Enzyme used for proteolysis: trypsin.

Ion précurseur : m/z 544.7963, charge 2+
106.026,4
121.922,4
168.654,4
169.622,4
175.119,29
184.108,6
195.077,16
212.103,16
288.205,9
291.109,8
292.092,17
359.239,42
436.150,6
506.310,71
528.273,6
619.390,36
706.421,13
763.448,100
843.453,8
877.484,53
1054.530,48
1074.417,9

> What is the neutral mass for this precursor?
Evaluating 2 × (m/z − 1.00728) gives 1087.578 Da.

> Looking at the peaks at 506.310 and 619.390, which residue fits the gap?
It works out to 113.080, which fits leucine or isoleucine (L/I) (residue mass 113.084).

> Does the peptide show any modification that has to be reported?
No modification to report.

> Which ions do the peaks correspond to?
175.12 = y1 +R, 288.21 = y2 +I, 359.24 = y3 +A, 506.31 = y4 +F, 619.39 = y5 +L, 706.42 = y6 +S, 763.45 = y7 +G, 877.48 = y8 +N, 212.10 = b2 +NP, 195.08 = b2-NH3, 184.11 = a2

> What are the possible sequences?
NPNGSLFAIR (0.99)

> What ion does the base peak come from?
m/z 763.448, ion y7, the last 7 residues (GSLFAIR), charge 1+.